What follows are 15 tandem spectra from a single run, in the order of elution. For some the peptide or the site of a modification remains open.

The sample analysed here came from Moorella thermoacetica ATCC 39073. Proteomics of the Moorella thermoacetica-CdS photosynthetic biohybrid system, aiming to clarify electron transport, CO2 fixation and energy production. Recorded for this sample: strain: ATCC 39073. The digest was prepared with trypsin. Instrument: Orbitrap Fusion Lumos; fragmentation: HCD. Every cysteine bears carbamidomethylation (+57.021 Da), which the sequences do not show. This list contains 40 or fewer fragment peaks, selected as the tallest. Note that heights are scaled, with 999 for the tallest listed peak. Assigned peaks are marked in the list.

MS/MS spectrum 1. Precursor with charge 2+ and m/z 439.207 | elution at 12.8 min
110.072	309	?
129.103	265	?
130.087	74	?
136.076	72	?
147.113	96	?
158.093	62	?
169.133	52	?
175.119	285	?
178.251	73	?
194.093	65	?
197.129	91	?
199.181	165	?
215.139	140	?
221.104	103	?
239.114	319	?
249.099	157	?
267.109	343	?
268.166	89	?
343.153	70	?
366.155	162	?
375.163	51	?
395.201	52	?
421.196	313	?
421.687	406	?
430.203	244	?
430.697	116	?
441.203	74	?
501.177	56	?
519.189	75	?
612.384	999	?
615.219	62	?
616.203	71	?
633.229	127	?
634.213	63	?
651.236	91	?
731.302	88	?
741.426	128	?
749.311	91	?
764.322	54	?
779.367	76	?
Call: GRGITEDE isolated at M+1
ID confidence: weak, 60%

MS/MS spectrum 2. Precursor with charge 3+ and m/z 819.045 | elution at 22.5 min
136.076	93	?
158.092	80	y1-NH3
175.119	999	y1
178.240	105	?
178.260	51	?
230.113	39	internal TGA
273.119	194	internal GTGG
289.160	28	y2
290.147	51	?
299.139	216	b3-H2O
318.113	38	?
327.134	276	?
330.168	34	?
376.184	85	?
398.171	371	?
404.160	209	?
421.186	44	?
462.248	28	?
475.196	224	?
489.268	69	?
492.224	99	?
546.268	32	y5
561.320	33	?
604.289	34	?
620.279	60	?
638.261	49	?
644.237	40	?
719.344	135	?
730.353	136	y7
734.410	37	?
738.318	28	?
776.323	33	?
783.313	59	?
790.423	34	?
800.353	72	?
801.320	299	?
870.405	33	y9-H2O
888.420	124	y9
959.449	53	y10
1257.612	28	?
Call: STQGTGGSAGSSVTGASTAGTPSAGENR isolated at M+2
ID confidence: weak, 60%

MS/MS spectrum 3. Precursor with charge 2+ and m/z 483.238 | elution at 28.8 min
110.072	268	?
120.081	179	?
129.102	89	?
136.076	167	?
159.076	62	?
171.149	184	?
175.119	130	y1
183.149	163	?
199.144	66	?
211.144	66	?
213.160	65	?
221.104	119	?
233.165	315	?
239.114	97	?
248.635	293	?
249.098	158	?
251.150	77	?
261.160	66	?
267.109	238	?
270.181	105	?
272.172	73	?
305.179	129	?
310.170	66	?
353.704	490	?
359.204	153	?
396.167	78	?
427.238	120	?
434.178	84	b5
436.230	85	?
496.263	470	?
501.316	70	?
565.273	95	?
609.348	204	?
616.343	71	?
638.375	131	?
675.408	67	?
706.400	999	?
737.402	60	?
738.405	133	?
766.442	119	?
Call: SM[Oxidation]GAAIWGR isolated at M+1
ID confidence: very weak, 25%

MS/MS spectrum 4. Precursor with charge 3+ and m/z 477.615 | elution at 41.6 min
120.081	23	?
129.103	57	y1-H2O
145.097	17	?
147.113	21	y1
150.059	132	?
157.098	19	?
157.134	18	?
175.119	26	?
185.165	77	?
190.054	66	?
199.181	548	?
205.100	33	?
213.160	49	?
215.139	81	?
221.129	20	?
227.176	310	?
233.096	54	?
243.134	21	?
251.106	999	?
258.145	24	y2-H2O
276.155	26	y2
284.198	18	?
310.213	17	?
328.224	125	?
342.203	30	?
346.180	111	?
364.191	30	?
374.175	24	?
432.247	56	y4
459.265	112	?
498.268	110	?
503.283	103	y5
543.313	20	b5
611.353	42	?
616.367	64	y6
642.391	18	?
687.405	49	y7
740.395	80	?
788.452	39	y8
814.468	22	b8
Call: LKAETVTALAGVEK isolated at M+1
ID confidence: strong, 90%
Elemental formula: C63H112N16O21
Theoretical neutral mass: 1428.8188 Da
Bonds covered: 8 of 13
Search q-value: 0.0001

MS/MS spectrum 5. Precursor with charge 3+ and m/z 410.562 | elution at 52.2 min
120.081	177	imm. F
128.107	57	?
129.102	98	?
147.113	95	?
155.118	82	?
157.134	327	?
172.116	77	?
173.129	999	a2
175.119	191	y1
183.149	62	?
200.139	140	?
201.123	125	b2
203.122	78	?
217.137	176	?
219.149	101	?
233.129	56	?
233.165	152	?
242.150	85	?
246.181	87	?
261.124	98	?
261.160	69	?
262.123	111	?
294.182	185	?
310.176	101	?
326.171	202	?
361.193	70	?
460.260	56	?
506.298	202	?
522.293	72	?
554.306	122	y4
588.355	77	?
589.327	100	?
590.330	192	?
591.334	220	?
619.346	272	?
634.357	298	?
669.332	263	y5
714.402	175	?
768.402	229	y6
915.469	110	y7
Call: TVIFVDEIHR isolated at M+1
ID confidence: very strong, 99%
Elemental formula: C56H89N15O16
Theoretical neutral mass: 1227.6612 Da
Bonds covered: 6 of 9
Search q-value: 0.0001

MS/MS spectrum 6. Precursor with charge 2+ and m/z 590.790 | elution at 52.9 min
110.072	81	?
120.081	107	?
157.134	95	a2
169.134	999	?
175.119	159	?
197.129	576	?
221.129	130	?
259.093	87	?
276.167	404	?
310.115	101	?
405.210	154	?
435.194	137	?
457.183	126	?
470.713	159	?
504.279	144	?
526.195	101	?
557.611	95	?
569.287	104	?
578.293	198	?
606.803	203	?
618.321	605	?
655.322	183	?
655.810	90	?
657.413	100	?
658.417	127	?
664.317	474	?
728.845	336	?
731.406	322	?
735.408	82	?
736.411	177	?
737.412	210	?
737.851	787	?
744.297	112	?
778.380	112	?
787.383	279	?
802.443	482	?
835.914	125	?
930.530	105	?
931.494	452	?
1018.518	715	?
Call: ALDMSGMVAGTK
ID confidence: weak, 55%

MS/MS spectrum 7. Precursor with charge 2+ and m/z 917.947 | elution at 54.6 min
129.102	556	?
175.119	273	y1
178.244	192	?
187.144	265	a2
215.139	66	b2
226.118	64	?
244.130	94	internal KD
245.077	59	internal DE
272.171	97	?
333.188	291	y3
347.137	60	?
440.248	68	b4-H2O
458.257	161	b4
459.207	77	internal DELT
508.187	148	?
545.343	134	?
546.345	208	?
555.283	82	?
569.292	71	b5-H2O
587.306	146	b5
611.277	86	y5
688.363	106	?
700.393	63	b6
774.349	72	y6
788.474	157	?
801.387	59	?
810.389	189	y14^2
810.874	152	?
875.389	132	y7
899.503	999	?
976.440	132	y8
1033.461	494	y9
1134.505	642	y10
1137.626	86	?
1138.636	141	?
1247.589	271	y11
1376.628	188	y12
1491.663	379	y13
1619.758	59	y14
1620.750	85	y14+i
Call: TLKDELTGTTYYDSAR isolated at M+1
ID confidence: very strong, 99%
Elemental formula: C79H124N20O30
Theoretical neutral mass: 1832.8792 Da
Bonds covered: 12 of 15
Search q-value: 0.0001

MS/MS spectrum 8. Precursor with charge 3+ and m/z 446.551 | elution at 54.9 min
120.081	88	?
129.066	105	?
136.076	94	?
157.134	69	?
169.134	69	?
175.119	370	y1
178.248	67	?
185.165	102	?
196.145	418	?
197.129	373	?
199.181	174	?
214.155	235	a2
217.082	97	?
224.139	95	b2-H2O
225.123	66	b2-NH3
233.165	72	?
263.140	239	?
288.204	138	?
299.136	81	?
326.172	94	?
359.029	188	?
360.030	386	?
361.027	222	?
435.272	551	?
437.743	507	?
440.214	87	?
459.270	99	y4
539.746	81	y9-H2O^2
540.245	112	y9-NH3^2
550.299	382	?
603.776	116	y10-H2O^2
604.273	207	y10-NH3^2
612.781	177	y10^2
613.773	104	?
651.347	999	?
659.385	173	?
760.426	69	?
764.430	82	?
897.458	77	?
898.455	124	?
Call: IQEVEIEGLNR, carrying a calcium ion in place of two protons (+37.947 Da) at an undetermined site
ID confidence: very weak, 30%

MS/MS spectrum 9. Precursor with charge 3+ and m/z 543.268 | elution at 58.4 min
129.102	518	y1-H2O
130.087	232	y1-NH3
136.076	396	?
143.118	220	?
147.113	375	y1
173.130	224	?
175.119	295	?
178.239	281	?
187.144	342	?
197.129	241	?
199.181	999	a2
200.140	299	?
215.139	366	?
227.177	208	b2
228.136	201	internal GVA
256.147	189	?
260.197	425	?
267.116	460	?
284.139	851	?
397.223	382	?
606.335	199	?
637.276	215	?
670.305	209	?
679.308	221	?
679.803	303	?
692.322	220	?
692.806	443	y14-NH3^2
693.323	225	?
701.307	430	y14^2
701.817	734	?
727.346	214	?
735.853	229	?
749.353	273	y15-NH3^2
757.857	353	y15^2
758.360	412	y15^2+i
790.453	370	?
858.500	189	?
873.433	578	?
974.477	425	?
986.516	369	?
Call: LLNDGVATVTEAATSK, carrying a calcium ion in place of two protons (+37.947 Da) at an undetermined site
ID confidence: very weak, 35%

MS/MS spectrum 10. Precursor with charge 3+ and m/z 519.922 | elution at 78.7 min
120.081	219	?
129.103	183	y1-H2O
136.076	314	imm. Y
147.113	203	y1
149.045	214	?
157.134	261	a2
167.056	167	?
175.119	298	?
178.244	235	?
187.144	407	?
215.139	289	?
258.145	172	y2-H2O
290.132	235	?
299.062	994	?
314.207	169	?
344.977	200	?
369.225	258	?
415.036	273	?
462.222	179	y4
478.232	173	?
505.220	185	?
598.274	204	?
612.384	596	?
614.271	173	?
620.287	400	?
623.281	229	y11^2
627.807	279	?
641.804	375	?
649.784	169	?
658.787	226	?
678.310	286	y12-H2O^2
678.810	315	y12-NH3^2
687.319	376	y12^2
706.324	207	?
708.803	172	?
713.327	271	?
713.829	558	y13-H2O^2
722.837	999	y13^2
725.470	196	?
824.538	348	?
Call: LAQLGIEGYLGEEK with a calcium ion in place of two protons (+37.947 Da); the site is not settled
ID confidence: weak, 40%

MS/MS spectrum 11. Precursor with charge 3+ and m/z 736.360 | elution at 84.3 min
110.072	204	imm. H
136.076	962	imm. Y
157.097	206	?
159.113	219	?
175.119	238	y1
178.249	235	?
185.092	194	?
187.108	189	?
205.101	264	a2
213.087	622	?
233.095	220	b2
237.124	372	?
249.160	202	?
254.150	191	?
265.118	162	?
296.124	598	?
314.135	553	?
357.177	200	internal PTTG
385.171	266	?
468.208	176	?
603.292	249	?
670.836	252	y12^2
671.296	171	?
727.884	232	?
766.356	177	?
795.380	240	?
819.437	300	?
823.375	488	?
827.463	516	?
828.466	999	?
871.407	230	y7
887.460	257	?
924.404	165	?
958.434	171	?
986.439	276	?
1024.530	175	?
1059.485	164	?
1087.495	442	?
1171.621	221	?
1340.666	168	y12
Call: TMYILDEPTTGLHMADIER isolated at M+1
ID confidence: weak, 55%

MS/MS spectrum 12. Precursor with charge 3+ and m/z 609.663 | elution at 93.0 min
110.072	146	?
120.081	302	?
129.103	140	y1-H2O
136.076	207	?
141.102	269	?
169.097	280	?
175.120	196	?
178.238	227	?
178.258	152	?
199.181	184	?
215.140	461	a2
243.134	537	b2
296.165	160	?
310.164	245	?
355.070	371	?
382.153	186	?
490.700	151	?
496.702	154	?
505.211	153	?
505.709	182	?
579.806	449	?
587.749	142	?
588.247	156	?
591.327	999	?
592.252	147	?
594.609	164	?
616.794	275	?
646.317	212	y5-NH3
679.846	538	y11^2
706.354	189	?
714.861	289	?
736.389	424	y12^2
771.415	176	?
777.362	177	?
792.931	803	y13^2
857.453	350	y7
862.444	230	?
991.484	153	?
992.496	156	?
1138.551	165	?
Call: LELLMEIQPPKDWSK
ID confidence: strong, 85%
Elemental formula: C84H135N19O24S
Theoretical neutral mass: 1825.9648 Da
Bonds covered: 4 of 14

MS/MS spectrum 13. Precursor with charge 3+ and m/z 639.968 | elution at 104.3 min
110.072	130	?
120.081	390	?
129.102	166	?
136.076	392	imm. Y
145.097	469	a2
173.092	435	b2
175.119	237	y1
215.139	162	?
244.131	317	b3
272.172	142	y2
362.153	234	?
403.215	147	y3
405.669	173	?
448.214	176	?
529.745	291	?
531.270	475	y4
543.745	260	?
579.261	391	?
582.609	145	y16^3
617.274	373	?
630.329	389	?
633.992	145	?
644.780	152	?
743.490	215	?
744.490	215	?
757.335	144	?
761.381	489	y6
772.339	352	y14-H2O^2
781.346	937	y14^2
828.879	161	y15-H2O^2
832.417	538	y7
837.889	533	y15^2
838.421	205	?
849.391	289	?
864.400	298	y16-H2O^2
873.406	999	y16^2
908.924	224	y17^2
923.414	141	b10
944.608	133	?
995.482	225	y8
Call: TAALGGVDSLYAMVQMPR plus a calcium ion in place of two protons (+37.947 Da), site not determined
ID confidence: strong, 90%
From protein: N5-carboxyaminoimidazole ribonucleotide mutase (purE, Q2RGU0)
Location: 91-108

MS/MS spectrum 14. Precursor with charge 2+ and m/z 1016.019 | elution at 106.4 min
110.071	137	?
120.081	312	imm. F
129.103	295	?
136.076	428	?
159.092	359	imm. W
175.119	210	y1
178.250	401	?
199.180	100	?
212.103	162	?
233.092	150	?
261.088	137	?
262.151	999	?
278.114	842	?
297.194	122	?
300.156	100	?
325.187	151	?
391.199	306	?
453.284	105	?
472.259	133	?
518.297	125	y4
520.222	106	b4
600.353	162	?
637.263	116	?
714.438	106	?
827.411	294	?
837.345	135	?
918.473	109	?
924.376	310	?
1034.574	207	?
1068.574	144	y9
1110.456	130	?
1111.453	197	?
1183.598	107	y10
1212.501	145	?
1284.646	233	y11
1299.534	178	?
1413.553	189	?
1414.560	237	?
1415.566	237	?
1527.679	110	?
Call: FEWGLITDIQPPDLETR isolated at M+1
ID confidence: strong, 90%
Elemental formula: C93H140N22O29
Theoretical neutral mass: 2029.0157 Da
Bonds covered: 6 of 16
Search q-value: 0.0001

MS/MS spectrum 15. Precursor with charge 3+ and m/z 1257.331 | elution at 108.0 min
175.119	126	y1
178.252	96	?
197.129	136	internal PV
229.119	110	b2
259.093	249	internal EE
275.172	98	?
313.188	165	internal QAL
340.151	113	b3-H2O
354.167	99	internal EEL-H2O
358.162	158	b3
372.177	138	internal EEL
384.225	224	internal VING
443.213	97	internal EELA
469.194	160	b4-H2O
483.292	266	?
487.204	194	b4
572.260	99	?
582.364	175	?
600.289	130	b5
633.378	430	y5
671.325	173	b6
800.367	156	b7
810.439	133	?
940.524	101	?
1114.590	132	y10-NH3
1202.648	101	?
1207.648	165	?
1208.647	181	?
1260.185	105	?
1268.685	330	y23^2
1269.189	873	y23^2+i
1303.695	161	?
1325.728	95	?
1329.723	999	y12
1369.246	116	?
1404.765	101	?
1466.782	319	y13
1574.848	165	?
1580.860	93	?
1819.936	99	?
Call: EVEELAEYASIPVINGLTDFLHPTQALADIMTIR
ID confidence: strong, 90%
Elemental formula: C169H269N41O54S
Theoretical neutral mass: 3768.9284 Da
Bonds covered: 11 of 33
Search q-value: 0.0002